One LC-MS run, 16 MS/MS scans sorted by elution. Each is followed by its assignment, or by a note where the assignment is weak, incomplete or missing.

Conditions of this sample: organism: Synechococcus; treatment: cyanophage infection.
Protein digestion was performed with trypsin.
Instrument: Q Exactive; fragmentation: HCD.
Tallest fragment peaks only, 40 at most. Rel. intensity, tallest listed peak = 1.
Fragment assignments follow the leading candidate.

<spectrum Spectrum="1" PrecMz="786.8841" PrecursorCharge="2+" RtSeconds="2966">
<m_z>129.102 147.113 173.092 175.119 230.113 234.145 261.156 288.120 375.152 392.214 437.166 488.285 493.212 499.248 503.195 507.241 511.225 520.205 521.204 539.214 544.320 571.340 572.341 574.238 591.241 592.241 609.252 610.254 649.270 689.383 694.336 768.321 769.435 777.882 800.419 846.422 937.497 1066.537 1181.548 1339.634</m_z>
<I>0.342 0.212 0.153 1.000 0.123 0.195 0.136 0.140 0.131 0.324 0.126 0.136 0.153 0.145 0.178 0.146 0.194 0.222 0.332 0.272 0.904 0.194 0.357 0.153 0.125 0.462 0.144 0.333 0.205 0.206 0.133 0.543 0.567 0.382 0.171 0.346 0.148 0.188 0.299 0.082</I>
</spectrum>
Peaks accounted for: none
Shortlist: no reliable match

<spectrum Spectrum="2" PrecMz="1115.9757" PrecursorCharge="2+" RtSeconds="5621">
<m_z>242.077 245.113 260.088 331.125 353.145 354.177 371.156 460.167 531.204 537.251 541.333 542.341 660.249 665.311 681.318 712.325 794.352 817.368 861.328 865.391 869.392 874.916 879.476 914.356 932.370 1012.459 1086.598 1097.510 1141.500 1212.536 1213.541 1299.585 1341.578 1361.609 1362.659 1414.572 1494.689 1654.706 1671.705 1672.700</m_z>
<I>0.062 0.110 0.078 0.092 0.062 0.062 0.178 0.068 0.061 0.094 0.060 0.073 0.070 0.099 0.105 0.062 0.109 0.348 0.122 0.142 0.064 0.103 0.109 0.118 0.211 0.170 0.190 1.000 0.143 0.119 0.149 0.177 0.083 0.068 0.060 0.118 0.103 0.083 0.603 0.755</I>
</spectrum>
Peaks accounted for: 817.37 -> y(9), 1299.59 -> y(13), 861.33 -> b(9), 932.37 -> b(10), 1414.57 -> b(14), 1494.69 -> y(16)-H2O, 914.36 -> b(10)-H2O
Shortlist: {"VVPGSEPAAAPQEQPAANSEAAS with an iron(III) ion in place of three protons (+52.911 Da); the site is not settled": "about even, 40%", "something else": "about even, 60%"}

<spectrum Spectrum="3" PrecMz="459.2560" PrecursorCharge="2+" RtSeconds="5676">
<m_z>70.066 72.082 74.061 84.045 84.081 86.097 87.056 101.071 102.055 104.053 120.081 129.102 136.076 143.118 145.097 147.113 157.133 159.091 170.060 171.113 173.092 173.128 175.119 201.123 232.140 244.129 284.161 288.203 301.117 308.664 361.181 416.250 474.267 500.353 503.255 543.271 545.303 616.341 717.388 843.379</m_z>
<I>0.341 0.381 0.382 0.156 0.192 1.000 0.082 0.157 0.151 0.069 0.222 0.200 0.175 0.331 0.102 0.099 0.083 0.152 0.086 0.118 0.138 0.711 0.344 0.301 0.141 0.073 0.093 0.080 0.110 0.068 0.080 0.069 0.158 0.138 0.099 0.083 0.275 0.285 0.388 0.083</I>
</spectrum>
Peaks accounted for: 175.12 -> y(1), 232.14 -> y(2), 361.18 -> y(3), 474.27 -> y(4), 545.30 -> y(5), 616.34 -> y(6), 717.39 -> y(7), 201.12 -> b(2), 284.16 -> b(3)-H2O, 173.13 -> a(2), 145.10 -> int TA-CO, 173.09 -> int TA, 244.13 -> int TAA, 74.06 -> imm(T), 84.05 -> imm(E-H2O), 86.10 -> imm(L/I), 102.06 -> imm(E)
Shortlist: {"SLTAAIEGR": "almost certain, 99%"}

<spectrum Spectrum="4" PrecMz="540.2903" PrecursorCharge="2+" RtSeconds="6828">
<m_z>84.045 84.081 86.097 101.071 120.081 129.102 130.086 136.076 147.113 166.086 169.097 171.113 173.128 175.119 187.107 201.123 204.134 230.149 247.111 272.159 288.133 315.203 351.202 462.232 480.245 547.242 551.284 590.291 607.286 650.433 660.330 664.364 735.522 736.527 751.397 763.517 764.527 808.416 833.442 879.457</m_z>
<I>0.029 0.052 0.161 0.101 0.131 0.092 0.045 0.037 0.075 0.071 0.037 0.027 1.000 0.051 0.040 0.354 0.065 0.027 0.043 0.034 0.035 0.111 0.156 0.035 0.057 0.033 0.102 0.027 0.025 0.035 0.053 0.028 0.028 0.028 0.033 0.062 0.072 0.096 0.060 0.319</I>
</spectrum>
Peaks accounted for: 204.13 -> y(1), 351.20 -> y(2), 480.25 -> y(3), 551.28 -> y(4), 664.36 -> y(5), 751.40 -> y(6), 808.42 -> y(7), 879.46 -> y(8), 201.12 -> b(2), 272.16 -> b(3), 187.11 -> y(1)-NH3, 462.23 -> y(3)-H2O, 173.13 -> a(2), 171.11 -> int VA, 84.05 -> imm(E-H2O), 86.10 -> imm(L/I), 120.08 -> imm(F)
Shortlist: {"TVAGSIAEFK[Carbamidomethyl]": "less likely, 25%", "TVAGSIAE[Carbamidomethyl]FK": "less likely, 15%", "something else": "about even, 60%"}
The peaks do not settle the modification site.

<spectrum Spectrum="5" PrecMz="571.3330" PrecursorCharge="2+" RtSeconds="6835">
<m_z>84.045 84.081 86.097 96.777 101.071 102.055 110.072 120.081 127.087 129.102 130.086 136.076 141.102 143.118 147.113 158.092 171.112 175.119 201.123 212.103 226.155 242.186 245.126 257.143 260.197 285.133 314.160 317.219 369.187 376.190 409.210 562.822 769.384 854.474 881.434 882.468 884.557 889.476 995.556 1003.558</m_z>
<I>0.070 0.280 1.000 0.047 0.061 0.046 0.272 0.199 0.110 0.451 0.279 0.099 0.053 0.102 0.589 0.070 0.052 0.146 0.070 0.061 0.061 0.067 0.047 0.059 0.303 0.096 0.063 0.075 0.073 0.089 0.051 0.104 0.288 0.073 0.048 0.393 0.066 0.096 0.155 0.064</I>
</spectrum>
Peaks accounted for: 147.11 -> y(1), 260.20 -> y(2), 369.19 -> b(3), 769.38 -> b(7), 882.47 -> b(8), 995.56 -> b(9), 129.10 -> y(1)-H2O, 130.09 -> y(1)-NH3, 242.19 -> y(2)-H2O, 376.19 -> b(7)-H2O^2, 854.47 -> a(8), 562.82 -> precursor-NH3^2, 201.12 -> int IS, 84.05 -> imm(E-H2O), 84.08 -> imm(K-NH3), 86.10 -> imm(L/I), 102.06 -> imm(E)
Shortlist: {"RPDEISAILK": "more likely than not, 80%", "something else": "less likely, 20%"}

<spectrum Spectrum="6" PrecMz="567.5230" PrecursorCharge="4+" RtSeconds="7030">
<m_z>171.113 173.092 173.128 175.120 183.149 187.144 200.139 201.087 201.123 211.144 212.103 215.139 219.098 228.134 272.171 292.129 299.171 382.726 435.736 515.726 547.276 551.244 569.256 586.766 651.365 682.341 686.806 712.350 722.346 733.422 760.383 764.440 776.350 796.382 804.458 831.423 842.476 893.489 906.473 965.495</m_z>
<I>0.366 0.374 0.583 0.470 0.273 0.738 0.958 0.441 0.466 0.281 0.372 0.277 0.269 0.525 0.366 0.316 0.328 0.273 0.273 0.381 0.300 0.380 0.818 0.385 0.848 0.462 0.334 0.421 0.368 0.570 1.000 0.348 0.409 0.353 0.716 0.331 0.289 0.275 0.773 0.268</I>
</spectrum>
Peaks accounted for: 175.12 -> y(1), 712.35 -> y(7), 515.73 -> y(10)^2, 551.24 -> y(11)^2, 586.77 -> y(12)^2, 686.81 -> y(14)^2, 651.37 -> b(7), 764.44 -> b(8), 382.73 -> b(8)^2, 893.49 -> b(9), 547.28 -> b(11)^2
Shortlist: {"GRPTPAALEAEAASC[Carbamidomethyl]AGTHGQGR selected as M+2": "highly likely, 90%"}

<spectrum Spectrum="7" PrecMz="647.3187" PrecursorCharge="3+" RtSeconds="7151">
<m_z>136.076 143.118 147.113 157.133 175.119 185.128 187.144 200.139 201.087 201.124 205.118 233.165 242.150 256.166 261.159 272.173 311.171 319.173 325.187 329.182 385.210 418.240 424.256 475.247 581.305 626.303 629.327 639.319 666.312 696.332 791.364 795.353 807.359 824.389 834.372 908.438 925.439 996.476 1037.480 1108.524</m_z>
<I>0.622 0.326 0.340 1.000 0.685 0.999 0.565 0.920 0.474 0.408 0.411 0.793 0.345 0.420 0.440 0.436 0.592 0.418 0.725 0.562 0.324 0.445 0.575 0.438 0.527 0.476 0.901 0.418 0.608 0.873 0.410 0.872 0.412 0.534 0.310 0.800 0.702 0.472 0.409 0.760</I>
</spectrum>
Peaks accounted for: 175.12 -> y(1), 319.17 -> y(3), 418.24 -> y(4), 581.31 -> y(5), 696.33 -> y(6), 824.39 -> y(7), 925.44 -> y(8), 996.48 -> y(9), 261.16 -> b(2), 807.36 -> y(7)-NH3, 233.17 -> a(2), 136.08 -> imm(Y)
Shortlist: {"IFNSPQQQATQDYVSGR selected as M+1": "almost certain, 98%"}

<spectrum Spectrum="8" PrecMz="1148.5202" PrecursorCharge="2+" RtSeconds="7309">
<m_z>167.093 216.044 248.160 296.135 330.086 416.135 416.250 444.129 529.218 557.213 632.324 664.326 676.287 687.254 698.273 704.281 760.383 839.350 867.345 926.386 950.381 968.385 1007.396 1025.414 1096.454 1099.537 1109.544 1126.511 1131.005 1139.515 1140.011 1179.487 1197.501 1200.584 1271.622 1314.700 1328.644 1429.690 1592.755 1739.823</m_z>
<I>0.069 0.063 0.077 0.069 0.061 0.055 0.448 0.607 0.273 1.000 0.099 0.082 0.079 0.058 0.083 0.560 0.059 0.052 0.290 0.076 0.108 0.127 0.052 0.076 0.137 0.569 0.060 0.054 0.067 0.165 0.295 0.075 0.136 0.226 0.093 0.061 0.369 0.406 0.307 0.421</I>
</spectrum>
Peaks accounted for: 248.16 -> y(2), 664.33 -> y(6), 1109.54 -> y(11), 296.14 -> b(2), 698.27 -> b(6), 926.39 -> b(8), 167.09 -> a(1), 1139.52 -> precursor-H2O^2, 1140.01 -> precursor-NH3^2
Shortlist: {"H[Carbamidomethyl]TDATDIDNFSATSVTNNSTK": "less likely, 25%", "[Carbamidomethyl]-HTDATDIDNFSATSVTNNSTK": "less likely, 15%", "something else": "about even, 60%"}
The peaks do not settle the modification site.

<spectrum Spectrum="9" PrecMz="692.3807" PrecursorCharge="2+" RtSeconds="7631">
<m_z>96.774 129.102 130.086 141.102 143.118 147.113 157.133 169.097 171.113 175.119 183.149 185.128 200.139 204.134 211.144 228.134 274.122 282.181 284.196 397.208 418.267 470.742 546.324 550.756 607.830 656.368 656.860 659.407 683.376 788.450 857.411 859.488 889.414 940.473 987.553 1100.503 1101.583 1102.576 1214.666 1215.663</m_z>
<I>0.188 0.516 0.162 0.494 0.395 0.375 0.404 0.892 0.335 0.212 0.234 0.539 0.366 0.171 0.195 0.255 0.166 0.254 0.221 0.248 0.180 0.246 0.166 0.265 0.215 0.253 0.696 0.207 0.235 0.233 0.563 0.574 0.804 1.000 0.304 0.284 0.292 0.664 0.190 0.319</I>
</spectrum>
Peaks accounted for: 147.11 -> y(1), 418.27 -> y(4), 546.32 -> y(5), 659.41 -> y(6), 788.45 -> y(7), 859.49 -> y(8), 987.55 -> y(9), 1102.58 -> y(10), 1215.66 -> y(11), 656.86 -> y(12)^2, 169.10 -> b(2), 282.18 -> b(3), 397.21 -> b(4), 129.10 -> y(1)-H2O, 130.09 -> y(1)-NH3, 141.10 -> a(2), 683.38 -> precursor-H2O^2, 183.15 -> int PL-CO, 211.14 -> int PL
Shortlist: {"APLN[Deamidated]QAEIQASIK": "almost certain, 99%"}

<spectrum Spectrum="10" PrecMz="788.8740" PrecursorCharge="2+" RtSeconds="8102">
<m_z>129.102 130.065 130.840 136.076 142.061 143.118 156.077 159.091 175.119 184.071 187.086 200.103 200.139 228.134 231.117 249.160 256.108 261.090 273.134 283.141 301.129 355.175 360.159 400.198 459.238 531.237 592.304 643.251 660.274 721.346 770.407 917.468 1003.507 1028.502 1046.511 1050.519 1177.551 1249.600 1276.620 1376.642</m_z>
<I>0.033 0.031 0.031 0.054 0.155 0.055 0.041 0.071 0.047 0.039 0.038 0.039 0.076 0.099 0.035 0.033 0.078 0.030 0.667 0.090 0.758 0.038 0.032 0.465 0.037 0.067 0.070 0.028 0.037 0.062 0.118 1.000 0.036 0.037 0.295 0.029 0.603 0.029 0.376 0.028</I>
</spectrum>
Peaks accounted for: 175.12 -> y(1), 592.30 -> y(5), 721.35 -> y(6), 917.47 -> y(8), 459.24 -> y(8)^2, 1046.51 -> y(9), 1177.55 -> y(10), 1276.62 -> y(11), 301.13 -> b(2), 400.20 -> b(3), 531.24 -> b(4), 1028.50 -> y(9)-H2O, 273.13 -> a(2), 231.12 -> int VM, 261.09 -> int ME, 360.16 -> int VME, 159.09 -> imm(W)
Shortlist: {"[Carbamidomethyl]-GWVMEPVEQTTSR": "about even, 60%", "something else": "about even, 40%"}

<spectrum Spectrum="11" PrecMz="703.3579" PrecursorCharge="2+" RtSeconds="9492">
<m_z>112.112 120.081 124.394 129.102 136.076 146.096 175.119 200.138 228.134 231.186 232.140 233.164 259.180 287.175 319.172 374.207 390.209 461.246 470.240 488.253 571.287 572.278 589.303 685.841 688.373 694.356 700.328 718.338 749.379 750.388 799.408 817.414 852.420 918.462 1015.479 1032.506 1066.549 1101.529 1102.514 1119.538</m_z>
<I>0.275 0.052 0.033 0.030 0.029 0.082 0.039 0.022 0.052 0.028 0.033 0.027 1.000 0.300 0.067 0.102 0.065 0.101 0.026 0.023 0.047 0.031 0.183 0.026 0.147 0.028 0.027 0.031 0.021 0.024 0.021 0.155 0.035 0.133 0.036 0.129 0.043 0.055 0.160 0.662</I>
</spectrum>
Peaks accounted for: 175.12 -> y(1), 232.14 -> y(2), 319.17 -> y(3), 390.21 -> y(4), 461.25 -> y(5), 688.37 -> y(7), 918.46 -> y(9), 1032.51 -> y(10), 1119.54 -> y(11), 287.18 -> b(2), 374.21 -> b(3), 488.25 -> b(4), 589.30 -> b(5), 718.34 -> b(6), 817.41 -> b(7), 1015.48 -> y(10)-NH3, 1101.53 -> y(11)-H2O, 1102.51 -> y(11)-NH3, 470.24 -> b(4)-H2O, 571.29 -> b(5)-H2O, 700.33 -> b(6)-H2O, 146.10 -> a(1), 259.18 -> a(2), 694.36 -> precursor-H2O^2, 200.14 -> int VQ-CO, 228.13 -> int VQ, 120.08 -> imm(F)
Shortlist: {"[Delta:H(2)C(2)]-FLSNTEVQAASGR": "more likely than not, 70%", "something else": "less likely, 30%"}

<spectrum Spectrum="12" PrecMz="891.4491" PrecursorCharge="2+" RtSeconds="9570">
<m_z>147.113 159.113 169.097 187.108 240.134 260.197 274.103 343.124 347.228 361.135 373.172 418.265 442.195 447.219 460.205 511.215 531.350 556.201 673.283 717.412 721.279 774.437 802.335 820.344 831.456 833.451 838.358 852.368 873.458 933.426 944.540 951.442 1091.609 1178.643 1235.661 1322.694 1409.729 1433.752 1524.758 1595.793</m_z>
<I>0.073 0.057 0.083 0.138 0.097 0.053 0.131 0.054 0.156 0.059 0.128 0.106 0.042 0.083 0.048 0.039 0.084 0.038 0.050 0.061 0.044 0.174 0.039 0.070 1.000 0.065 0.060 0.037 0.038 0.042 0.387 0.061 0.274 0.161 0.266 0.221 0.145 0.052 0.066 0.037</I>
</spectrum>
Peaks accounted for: 147.11 -> y(1), 260.20 -> y(2), 347.23 -> y(3), 418.27 -> y(4), 531.35 -> y(5), 717.41 -> y(7), 774.44 -> y(8), 831.46 -> y(9), 944.54 -> y(10), 1091.61 -> y(11), 1178.64 -> y(12), 1235.66 -> y(13), 1322.69 -> y(14), 1409.73 -> y(15), 1524.76 -> y(16), 1595.79 -> y(17), 187.11 -> b(2), 373.17 -> b(4), 460.21 -> b(5), 838.36 -> b(9), 951.44 -> b(10), 169.10 -> b(2)-H2O, 240.13 -> b(3)-H2O, 442.20 -> b(5)-H2O, 673.28 -> b(8)-H2O, 820.34 -> b(9)-H2O, 933.43 -> b(10)-H2O, 159.11 -> a(2), 274.10 -> int SAD, 361.14 -> int SADS
Shortlist: {"VSADSSGSFIGGGELASLK": "almost certain, 99%"}

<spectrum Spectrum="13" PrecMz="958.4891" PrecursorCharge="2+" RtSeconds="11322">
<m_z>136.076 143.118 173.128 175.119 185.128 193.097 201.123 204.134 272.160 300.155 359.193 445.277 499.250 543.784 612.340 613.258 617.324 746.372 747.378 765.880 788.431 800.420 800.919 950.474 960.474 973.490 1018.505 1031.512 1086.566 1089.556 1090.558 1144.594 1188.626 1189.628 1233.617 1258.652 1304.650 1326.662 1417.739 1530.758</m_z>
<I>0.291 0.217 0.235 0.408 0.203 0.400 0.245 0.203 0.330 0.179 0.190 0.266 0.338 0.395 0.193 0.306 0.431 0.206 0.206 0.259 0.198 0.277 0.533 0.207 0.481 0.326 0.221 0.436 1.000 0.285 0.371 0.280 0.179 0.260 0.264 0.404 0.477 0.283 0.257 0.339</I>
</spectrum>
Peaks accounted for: 204.13 -> y(2), 445.28 -> y(5), 617.32 -> y(7), 746.37 -> y(8), 973.49 -> y(10), 1086.57 -> y(11), 543.78 -> y(11)^2, 1233.62 -> y(12), 1304.65 -> y(13), 1417.74 -> y(14), 185.13 -> b(2), 300.16 -> b(3), 499.25 -> b(5), 612.34 -> b(6), 272.16 -> a(3)
Shortlist: {"ALDQALAM[Oxidation]LNLEGN[Deamidated]GLAGK": "highly likely, 95%"}

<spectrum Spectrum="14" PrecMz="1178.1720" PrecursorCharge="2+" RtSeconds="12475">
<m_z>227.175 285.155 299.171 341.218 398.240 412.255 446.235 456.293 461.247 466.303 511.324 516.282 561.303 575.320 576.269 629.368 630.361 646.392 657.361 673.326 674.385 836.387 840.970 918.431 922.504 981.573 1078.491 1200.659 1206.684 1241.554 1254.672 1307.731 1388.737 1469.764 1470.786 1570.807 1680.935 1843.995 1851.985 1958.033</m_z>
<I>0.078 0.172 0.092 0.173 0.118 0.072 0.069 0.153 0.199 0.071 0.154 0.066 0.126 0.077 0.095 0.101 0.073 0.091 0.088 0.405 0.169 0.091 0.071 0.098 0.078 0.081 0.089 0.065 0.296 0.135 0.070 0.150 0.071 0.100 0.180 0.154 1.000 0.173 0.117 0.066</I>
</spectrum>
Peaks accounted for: 456.29 -> y(4), 981.57 -> y(9), 1206.68 -> y(11), 1307.73 -> y(12), 1680.94 -> y(15), 840.97 -> y(15)^2, 1844.00 -> y(16), 922.50 -> y(16)^2, 285.16 -> b(3), 398.24 -> b(4), 511.32 -> b(5), 674.39 -> b(6), 1470.79 -> b(13), 657.36 -> b(6)-NH3, 646.39 -> a(6), 227.18 -> int IL, 299.17 -> int GQI, 412.26 -> int GQIL
Shortlist: {"VGQILYPIYTPQPEVSIPALR selected as M+1": "highly likely, 90%"}

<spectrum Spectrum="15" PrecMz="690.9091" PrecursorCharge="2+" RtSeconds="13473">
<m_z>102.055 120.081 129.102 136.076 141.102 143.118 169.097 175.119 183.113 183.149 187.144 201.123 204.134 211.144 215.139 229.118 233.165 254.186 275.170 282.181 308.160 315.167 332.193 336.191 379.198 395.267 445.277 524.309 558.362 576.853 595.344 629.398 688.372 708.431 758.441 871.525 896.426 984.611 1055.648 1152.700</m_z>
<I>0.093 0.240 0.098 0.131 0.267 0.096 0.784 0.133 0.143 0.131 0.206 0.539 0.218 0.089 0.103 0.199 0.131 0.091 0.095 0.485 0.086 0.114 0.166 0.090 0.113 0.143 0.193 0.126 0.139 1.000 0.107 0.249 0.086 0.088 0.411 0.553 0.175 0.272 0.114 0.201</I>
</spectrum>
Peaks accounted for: none
Shortlist: unknown

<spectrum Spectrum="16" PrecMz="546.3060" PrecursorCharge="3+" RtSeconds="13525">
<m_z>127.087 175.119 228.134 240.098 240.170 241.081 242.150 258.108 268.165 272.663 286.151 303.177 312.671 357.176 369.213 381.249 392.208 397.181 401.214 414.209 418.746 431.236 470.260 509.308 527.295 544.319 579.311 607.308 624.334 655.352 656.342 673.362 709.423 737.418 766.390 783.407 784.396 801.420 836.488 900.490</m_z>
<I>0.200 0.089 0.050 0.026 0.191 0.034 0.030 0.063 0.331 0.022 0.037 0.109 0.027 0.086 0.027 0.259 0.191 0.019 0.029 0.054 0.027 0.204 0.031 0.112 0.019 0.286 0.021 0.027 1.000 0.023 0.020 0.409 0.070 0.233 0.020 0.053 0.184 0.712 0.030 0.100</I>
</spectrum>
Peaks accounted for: 175.12 -> y(1), 303.18 -> y(2), 431.24 -> y(3), 544.32 -> y(4), 272.66 -> y(4)^2, 673.36 -> y(5), 801.42 -> y(6), 401.21 -> y(6)^2, 900.49 -> y(7), 268.17 -> b(2), 381.25 -> b(3), 509.31 -> b(4), 624.33 -> b(5), 737.42 -> b(6), 836.49 -> b(7), 286.15 -> y(2)-NH3, 414.21 -> y(3)-NH3, 527.30 -> y(4)-NH3, 655.35 -> y(5)-H2O, 656.34 -> y(5)-NH3, 783.41 -> y(6)-H2O, 784.40 -> y(6)-NH3, 392.21 -> y(6)-H2O^2, 607.31 -> b(5)-NH3, 127.09 -> a(1), 240.17 -> a(2), 709.42 -> a(6), 228.13 -> int VQ, 240.10 -> int QE-H2O, 242.15 -> int LQ, 258.11 -> int QE, 357.18 -> int LQD, 470.26 -> int LLQD
Shortlist: {"[Carbamidomethyl]-PLLQDLVQELQQR": "more likely than not, 70%", "something else": "less likely, 30%"}